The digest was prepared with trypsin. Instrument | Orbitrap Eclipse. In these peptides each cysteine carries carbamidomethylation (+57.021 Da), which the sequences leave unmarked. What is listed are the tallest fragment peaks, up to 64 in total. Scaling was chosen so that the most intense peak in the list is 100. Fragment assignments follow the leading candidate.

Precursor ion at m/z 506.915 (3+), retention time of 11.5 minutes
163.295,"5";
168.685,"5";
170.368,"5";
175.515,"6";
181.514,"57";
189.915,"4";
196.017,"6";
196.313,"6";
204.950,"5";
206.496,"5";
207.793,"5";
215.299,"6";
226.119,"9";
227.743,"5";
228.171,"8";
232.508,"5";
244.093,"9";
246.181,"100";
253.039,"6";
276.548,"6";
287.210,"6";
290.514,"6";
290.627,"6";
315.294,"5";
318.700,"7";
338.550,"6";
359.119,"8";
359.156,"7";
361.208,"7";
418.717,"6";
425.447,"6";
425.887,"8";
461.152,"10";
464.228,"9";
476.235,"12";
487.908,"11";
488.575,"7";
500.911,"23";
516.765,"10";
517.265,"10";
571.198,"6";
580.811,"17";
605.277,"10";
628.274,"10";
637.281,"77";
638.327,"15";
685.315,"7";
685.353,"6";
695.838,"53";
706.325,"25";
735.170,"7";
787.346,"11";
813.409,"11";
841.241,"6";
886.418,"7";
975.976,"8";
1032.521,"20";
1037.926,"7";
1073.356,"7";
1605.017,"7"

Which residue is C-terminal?
Lysine, symbol K.

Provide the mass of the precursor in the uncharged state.
1517.723 Da, the result of (m/z minus 1.00728) times 3.

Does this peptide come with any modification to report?
None.

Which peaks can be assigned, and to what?
228.171 (y2-18), 244.093 (b3), 246.181 (y2), 359.119 (b4), 359.156 (internal DDK), 361.208 (y3), 425.887 (y11^3+), 461.152 (internal TEDD), 464.228 (y12^3+), 476.235 (y4), 487.908 (y13^3+), 500.911 (parent-18^3+), 516.765 (y9^2+), 517.265 (y9^2+ isotope), 580.811 (y10^2+), 605.277 (y5), 628.274 (b12-18^2+), 637.281 (b12^2+), 638.327 (y11^2+), 685.315 (b7), 695.838 (y12^2+), 706.325 (y6), 813.409 (b8), 1032.521 (y9)

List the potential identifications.
GADDKPTKTEDDVK [99%]